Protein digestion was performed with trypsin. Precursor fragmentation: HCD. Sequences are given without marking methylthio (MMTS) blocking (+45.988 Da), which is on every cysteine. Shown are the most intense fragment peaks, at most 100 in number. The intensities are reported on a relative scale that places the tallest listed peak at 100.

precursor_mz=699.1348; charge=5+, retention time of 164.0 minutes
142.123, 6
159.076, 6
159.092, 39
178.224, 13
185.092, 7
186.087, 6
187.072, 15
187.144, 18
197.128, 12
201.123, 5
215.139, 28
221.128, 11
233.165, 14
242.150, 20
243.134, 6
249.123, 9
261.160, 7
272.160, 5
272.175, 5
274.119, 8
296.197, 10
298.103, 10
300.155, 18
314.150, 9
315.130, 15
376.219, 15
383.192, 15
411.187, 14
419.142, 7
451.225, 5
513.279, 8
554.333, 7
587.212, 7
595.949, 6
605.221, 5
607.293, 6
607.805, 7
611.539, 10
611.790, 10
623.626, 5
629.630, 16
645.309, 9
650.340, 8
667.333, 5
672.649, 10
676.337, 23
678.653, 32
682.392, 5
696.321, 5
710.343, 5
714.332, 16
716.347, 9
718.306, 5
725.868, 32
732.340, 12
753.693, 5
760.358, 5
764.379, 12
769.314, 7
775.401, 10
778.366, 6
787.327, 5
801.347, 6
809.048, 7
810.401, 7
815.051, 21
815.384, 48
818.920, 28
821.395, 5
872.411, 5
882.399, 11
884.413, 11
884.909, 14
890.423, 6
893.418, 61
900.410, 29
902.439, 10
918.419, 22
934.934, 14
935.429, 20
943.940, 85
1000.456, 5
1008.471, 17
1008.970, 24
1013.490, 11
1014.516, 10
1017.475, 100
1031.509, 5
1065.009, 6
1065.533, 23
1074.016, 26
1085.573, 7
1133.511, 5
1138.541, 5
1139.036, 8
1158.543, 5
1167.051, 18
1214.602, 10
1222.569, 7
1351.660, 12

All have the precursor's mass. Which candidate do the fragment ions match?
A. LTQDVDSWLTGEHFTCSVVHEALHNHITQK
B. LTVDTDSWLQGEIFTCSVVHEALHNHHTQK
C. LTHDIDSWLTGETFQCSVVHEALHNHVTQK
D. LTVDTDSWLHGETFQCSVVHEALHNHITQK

B - LTVDTDSWLQGEIFTCSVVHEALHNHHTQK. Matched b and y ion counts: 9 for A, 29 for B, 3 for C and 7 for D.

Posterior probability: 99%
Identified fragments: y17++ at 1017.475, y16++ at 943.940, y15++ at 893.418, immonium W at 159.092, y12++ at 725.868, y17+++ at 678.653, b8-H2O at 900.410, y14++ at 818.920, b2 at 215.139, y18++ at 1074.016, y17-NH3++ at 1008.970, y11++ at 676.337, b8 at 918.419, internal LQ at 242.150, y16-NH3++ at 935.429, y20++ at 1167.051, internal GEI at 300.155, a2 at 187.144, y17-H2O++ at 1008.471, y16+++ at 629.630, b7-H2O at 714.332, y3 at 376.219, internal QGE at 315.130, internal GE at 187.072, internal IF-CO at 233.165, y16-H2O++ at 934.934, y15-NH3++ at 884.909, b2-H2O at 197.128, y11 at 1351.660, b7 at 732.340, y6 at 764.379, b9-H2O at 1013.490, y7-NH3 at 884.413, internal FT-CO at 221.128, y8 at 1014.516, y10 at 1214.602, b3-H2O at 296.197, y13++ at 775.401, y18+++ at 716.347, internal FT at 249.123, b6 at 645.309, y5 at 650.340, internal SW at 274.119, y19++ isotope at 1139.036, y4 at 513.279, y21-NH3++ at 1222.569, internal IF at 261.160, y14-NH3++ at 810.401, internal DTDS at 419.142, y10++ at 607.805, y15+++ at 595.949, y20+++ at 778.366, y18-H2O++ at 1065.009, internal QG at 186.087, internal GE-CO at 159.076, a8 at 890.423, internal EI at 243.134, y7++ at 451.225, internal TV at 201.123, b9 at 1031.509, y19++ at 1138.541, y11-H2O++ at 667.333, y20-NH3++ at 1158.543